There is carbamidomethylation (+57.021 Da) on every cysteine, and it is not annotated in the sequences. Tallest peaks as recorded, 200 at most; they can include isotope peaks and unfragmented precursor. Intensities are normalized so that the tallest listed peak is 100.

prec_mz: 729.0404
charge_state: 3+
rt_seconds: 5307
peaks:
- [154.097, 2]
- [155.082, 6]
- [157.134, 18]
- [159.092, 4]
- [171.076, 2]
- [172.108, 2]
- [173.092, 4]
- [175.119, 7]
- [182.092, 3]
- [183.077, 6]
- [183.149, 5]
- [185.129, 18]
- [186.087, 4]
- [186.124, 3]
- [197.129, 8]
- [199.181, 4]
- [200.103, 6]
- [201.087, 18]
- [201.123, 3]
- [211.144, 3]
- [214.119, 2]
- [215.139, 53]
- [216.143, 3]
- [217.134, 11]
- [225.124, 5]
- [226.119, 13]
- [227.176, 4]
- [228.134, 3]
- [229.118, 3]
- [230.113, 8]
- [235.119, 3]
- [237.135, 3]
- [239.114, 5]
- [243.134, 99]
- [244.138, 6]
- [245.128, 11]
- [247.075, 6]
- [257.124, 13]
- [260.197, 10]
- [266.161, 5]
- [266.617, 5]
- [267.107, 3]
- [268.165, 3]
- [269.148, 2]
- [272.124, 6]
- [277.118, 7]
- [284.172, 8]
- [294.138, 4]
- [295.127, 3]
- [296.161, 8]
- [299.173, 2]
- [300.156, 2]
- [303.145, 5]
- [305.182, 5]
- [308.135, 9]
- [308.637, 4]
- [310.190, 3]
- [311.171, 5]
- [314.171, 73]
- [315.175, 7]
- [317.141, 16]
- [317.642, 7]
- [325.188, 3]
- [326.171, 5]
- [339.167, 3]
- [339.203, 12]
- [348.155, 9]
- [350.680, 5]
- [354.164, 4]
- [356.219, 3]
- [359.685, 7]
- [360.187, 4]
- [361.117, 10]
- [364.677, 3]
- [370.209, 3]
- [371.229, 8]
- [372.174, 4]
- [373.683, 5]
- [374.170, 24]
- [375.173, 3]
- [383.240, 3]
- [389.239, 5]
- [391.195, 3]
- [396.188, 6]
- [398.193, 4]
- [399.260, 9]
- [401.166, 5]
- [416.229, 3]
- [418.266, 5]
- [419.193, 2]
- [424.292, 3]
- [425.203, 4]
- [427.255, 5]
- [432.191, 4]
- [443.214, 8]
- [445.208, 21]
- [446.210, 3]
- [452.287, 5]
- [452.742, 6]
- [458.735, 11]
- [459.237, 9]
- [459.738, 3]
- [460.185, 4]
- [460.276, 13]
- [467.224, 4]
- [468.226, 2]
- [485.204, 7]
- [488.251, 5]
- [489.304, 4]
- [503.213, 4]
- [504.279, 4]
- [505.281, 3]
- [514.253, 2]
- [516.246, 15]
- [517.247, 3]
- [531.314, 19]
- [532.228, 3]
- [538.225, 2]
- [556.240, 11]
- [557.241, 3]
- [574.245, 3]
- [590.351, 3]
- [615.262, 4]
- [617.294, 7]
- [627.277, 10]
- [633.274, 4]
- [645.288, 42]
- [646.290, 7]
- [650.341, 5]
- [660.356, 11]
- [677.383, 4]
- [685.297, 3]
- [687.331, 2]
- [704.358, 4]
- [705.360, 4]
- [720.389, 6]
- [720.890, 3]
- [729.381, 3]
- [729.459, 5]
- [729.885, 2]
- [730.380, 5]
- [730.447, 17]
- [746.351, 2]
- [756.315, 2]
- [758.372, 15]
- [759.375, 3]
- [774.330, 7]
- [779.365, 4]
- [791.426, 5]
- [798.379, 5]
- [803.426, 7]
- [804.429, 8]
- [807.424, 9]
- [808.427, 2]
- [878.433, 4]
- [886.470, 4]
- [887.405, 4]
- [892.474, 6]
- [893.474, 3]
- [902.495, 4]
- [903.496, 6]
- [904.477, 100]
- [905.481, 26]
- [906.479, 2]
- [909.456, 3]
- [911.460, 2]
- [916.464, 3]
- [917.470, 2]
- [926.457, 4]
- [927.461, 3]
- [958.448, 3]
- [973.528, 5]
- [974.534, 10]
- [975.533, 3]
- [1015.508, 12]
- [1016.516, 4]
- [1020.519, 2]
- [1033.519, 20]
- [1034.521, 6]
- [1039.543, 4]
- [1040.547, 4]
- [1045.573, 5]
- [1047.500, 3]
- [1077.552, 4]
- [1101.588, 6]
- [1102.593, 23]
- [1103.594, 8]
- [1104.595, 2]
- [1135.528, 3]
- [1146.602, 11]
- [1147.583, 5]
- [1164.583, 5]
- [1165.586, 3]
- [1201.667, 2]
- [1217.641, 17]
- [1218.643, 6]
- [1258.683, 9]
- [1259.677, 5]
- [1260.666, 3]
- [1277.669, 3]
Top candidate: LTM[Oxidation]TDINTIRNLRNNHDK 25%; or HEAGHTIIGMVLDEAEVVHK 15%
Another sequence also explains some of the peaks.
Precursor neutral mass: 2184.099 Da
Ion assignments, taking the likeliest candidate: 197.129 b2-H2O; 200.103 y3²⁺; 215.139 b2; 216.143 b2 13C; 257.124 y4²⁺; 445.208 b4-H2O; 446.210 b4-H2O 13C; 514.253 b5-CH4SO

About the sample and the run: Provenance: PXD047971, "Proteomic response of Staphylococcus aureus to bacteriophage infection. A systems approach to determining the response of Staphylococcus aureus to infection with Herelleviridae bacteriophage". The analysed material came from Staphylococcus aureus. Sample details: strain: SA191REV (sequence type 239); material: cells; medium: LB. The peptides result from digestion with trypsin. Instrument: Q Exactive HF.